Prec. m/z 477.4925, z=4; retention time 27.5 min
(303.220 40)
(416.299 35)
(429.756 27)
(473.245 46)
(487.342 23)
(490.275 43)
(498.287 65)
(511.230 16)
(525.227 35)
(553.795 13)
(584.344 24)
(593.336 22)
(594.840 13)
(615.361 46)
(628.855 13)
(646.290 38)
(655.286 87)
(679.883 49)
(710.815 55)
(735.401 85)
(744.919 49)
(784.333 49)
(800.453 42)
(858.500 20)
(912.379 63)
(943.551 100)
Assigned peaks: y3 +LKR (416.299), y4 +A (487.342), y7 +LEE (858.500), y7 2+ (429.756), y8 2+ +H (498.287), b5 (655.286), b6 +E (784.333), b7 +Q (912.379), b8 2+ +H (525.227), b10 2+ +LE (646.290), b11 2+ +E (710.815), y9-NH3 2+ (553.795)
Peptide: YRYGDEQHLEEALKR
Confidence: firm
Modifications: none | Chemical formula: C83H127N25O27 | Mass error: +4.0 ppm | Intensity explained: 46% | Bonds covered: 7 of 14 | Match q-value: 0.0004 | Observed mass: 1905.941 Da | Stretches of unproven order: Y1-D5, L9-E10, L13-R15

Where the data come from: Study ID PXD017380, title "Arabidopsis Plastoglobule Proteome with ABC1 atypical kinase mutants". Origin (species): Arabidopsis thaliana. Conditions of this sample: strain: Col-0; time: 2.5 weeks growth; medium: soil, 16 hour photoperiod. Enzymatic digestion was performed using trypsin. MS/MS acquired on Q Exactive.